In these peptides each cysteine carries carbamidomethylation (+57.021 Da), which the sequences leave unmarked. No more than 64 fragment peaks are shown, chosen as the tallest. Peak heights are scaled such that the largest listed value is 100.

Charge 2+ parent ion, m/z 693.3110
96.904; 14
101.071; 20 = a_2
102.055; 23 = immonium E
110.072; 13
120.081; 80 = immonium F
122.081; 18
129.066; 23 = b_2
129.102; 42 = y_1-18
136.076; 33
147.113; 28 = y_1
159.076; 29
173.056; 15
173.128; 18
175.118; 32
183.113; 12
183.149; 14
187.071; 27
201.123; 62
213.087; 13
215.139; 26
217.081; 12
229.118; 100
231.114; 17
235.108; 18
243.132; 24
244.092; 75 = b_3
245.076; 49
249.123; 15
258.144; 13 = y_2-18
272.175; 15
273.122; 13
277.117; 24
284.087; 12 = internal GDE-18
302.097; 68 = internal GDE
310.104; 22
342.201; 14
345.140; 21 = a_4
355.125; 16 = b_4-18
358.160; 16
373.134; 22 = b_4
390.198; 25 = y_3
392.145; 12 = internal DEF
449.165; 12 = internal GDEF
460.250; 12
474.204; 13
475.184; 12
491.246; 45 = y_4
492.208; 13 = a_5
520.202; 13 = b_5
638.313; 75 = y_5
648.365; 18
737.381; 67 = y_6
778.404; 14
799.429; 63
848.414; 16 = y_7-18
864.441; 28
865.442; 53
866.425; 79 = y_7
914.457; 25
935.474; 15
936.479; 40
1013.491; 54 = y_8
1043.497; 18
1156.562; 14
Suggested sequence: AGDEFEVFTNEK [99%]
Modified residues: none
Precursor mass error: -5.2 ppm
Intensity explained: 46%
Termini: one end was not made by the enzyme
Order not shown by the fragments: A1-G2, N10-E11

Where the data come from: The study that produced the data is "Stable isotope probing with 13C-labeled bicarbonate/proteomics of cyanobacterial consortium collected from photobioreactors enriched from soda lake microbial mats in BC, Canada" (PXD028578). Sample details: organism: cyanobacterial consortium (Candidatus Phormidium alkaliphilum with heterotrophic bacteria); material: cell pellet; treatment: 13C-bicarbonate (2% 13C); setting: stirred photobioreactor, 16:8 h light:dark. Digestion of the proteins employed trypsin. Tandem mass spectra were obtained on Q Exactive by means of HCD fragmentation.